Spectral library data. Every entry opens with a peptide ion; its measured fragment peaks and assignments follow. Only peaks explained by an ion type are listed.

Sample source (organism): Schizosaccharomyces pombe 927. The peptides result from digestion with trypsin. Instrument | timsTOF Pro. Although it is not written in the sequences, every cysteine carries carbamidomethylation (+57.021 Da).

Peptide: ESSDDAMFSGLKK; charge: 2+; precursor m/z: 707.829
445.317 77 y4
516.158 17 b5-H2O
532.345 36 y5
556.275 67 y10(2+)
587.198 61 b6-H2O
643.311 37 y12(2+)
679.414 25 y6
698.827 42 precursor-H2O(2+)
810.450 100 y7
996.528 18 y9
1198.567 14 y11
Confidence: secure

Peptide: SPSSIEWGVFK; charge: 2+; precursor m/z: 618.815
254.109 15 b3-H2O
294.183 24 y2
310.171 6 y5-NH3(2+)
341.140 16 b4-H2O
359.158 16 b4
393.256 8 y3
450.269 20 y4
486.234 6 int(IEWG)
517.775 7 y9-H2O(2+)
566.798 10 y10-NH3(2+)
601.284 24 b6
636.347 29 y5
747.386 7 y6-H2O
765.396 28 y6
844.377 7 b8
878.479 14 y7
925.454 14 b9-H2O
965.512 50 y8
1052.544 77 y9
1149.590 100 y10
Confidence: secure

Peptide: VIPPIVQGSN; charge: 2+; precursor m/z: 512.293
277.114 16 y3
308.194 34 int(IPP)
310.210 21 b3
379.269 12 a4
407.264 100 b4
504.243 7 y5
535.326 79 int(PPIVQ)
592.345 46 int(PPIVQG)
696.366 12 y7-H2O
697.352 13 y7-NH3
714.375 14 y7
730.441 9 b7-NH3
794.410 28 y8-NH3
811.437 86 y8
Confidence: secure

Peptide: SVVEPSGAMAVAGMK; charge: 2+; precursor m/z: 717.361
286.175 10 b3
387.225 3 a4
406.207 4 y4
415.219 8 b4
488.249 2 y5-NH3
505.286 7 y5
515.226 5 int(PSGAMA)
576.320 6 y6
707.357 4 y7
708.362 5 precursor-H2O(2+)
778.397 6 y8
835.418 4 y9
922.448 7 y10
923.443 8 y10 13C
929.448 2 b10
1019.500 100 y11
1130.549 2 y12-H2O
1148.547 3 y12
Confidence: secure

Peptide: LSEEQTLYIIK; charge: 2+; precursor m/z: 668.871
260.192 31 y2
373.281 18 y3
439.777 15 y7(2+)
459.211 24 b4
506.262 16 int(QTLY)
536.343 68 y4
603.827 15 y10-NH3(2+)
649.427 100 y5
688.310 37 b6
750.475 63 y6
878.546 81 y7
1007.580 55 y8
1223.643 27 y10
Confidence: secure